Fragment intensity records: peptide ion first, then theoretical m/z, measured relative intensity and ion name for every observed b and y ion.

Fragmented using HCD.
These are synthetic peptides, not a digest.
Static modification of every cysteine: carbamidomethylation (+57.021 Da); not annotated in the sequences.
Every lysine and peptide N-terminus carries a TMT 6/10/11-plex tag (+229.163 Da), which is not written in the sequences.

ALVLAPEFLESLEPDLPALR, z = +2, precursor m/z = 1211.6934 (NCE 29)
175.119 | 700 = y(1); 288.203 | 100 = y(2); 301.207 | 2000 = b(1); 414.291 | 3999 = b(2); 456.293 | 1400 = y(4); 513.360 | 6499 = b(3);
569.377 | 7100 = y(5); 626.444 | 7202 = b(4); 697.481 | 10000 = b(5); 781.457 | 3101 = y(7); 863.457 | 100 = y(15)^2; 910.499 | 500 = y(8);
923.576 | 500 = b(7); 1023.583 | 300 = y(9); 1070.645 | 400 = b(8); 1110.615 | 1000 = y(10); 1183.729 | 400 = b(9); 1239.658 | 500 = y(11);
1312.771 | 400 = b(10); 1352.742 | 300 = y(12); 1399.803 | 200 = b(11); 1499.810 | 500 = y(13); 1512.887 | 200 = b(12); 1628.853 | 200 = y(14);
1641.930 | 1100 = b(13); 1725.906 | 5400 = y(15); 1796.943 | 1899 = y(16); 1854.010 | 800 = b(15); 1910.027 | 1500 = y(17); 1967.094 | 200 = b(16)

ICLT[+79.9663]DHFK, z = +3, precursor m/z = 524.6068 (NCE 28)
330.705 | 5400 = y(3)^2; 343.254 | 800 = b(1); 376.276 | 6499 = y(1); 388.219 | 2000 = y(4)^2; 503.285 | 1000 = b(2); 523.344 | 10000 = y(2);
616.369 | 600 = b(3); 912.410 | 400 = b(5)

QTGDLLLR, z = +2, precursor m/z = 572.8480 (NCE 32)
175.119 | 5498 = y(1); 288.203 | 200 = y(2); 358.229 | 2100 = b(1); 401.287 | 200 = y(3); 459.276 | 700 = b(2); 514.371 | 9399 = y(4);
629.398 | 200 = y(5); 631.325 | 10000 = b(4); 686.420 | 700 = y(6); 744.409 | 3799 = b(5); 787.467 | 2400 = y(7); 857.493 | 5498 = b(6);
970.577 | 3000 = b(7)

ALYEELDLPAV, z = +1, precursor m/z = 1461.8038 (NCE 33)
286.176 | 300 = y(3); 301.207 | 1200 = b(1); 414.291 | 1700 = b(2); 577.355 | 1300 = b(3); 706.397 | 1801 = b(4); 835.440 | 2900 = b(5);
948.524 | 1200 = b(6); 1063.551 | 10000 = b(7); 1176.635 | 2300 = b(8); 1273.688 | 200 = b(9); 1344.725 | 100 = b(10)

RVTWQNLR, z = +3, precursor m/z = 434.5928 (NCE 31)
175.119 | 8101 = y(1); 193.639 | 2600 = b(1)^2; 243.174 | 300 = b(2)^2; 265.656 | 200 = y(4)^2; 288.203 | 1500 = y(2); 293.697 | 1000 = b(3)^2;
358.696 | 400 = y(5)^2; 386.271 | 200 = b(1); 386.737 | 1100 = b(4)^2; 402.246 | 4900 = y(3); 450.766 | 4700 = b(5)^2; 507.788 | 10000 = b(6)^2;
530.305 | 5698 = y(4); 564.330 | 2700 = b(7)^2; 586.387 | 200 = b(3); 716.384 | 2600 = y(5); 772.467 | 200 = b(4); 817.432 | 1000 = y(6);
900.525 | 300 = b(5); 916.500 | 600 = y(7); 1014.568 | 800 = b(6)

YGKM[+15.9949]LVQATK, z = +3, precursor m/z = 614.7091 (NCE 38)
376.276 | 7144 = y(1); 393.234 | 4285 = b(1); 404.260 | 2856 = b(3)^2; 477.323 | 7144 = y(2); 477.778 | 2856 = b(4)^2; 534.320 | 4285 = b(5)^2;
548.361 | 8569 = y(3); 583.854 | 4285 = b(6)^2; 647.883 | 1428 = b(7)^2; 676.419 | 10000 = y(4); 775.488 | 7144 = y(5); 888.572 | 1428 = y(6)

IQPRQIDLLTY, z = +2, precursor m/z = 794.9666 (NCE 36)
182.081 | 800 = y(1); 283.129 | 900 = y(2); 343.254 | 900 = b(1); 426.766 | 300 = b(5)^2; 471.313 | 1801 = b(2); 483.308 | 200 = b(6)^2;
540.822 | 10000 = b(7)^2; 597.364 | 2500 = b(8)^2; 653.906 | 2100 = b(9)^2; 704.430 | 900 = b(10)^2; 724.467 | 100 = b(4); 852.525 | 100 = b(5);
1080.636 | 1600 = b(7); 1118.620 | 500 = y(9); 1193.720 | 600 = b(8); 1246.679 | 400 = y(10); 1306.804 | 300 = b(9)

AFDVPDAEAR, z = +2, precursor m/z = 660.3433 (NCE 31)
175.119 | 2000 = y(1); 246.156 | 7500 = y(2); 301.207 | 2100 = b(1); 375.199 | 200 = y(3); 446.236 | 8999 = y(4); 448.276 | 800 = b(2);
561.263 | 200 = y(5); 563.303 | 10000 = b(3); 658.315 | 1899 = y(6); 662.371 | 5601 = b(4); 757.384 | 6899 = y(7); 759.424 | 100 = b(5);
872.411 | 800 = y(8); 874.451 | 5898 = b(6); 945.488 | 800 = b(7); 1019.479 | 1400 = y(9); 1074.531 | 3301 = b(8); 1145.568 | 700 = b(9)

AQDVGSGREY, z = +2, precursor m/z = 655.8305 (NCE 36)
182.081 | 600 = y(1); 301.207 | 1899 = b(1); 311.124 | 200 = y(2); 429.266 | 1100 = b(2); 467.225 | 200 = y(3); 500.772 | 2400 = b(8)^2;
524.246 | 500 = y(4); 544.293 | 10000 = b(3); 565.294 | 1100 = b(9)^2; 611.278 | 300 = y(5); 643.361 | 2200 = b(4); 668.300 | 1400 = y(6);
700.383 | 2100 = b(5); 767.368 | 8999 = y(7); 787.415 | 1400 = b(6); 844.436 | 1100 = b(7); 882.395 | 1300 = y(8); 1010.454 | 1500 = y(9)

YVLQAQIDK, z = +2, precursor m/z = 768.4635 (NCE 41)
376.276 | 6802 = y(1); 393.234 | 10000 = b(1); 491.303 | 2700 = y(2); 492.302 | 7002 = b(2); 604.387 | 1801 = y(3); 605.386 | 4199 = b(3);
732.445 | 1100 = y(4); 733.445 | 3799 = b(4); 803.482 | 1600 = y(5); 804.482 | 1899 = b(5); 931.541 | 600 = y(6); 932.540 | 1400 = b(6);
1044.625 | 700 = y(7); 1045.624 | 400 = b(7); 1143.693 | 300 = y(8); 1160.651 | 300 = b(8)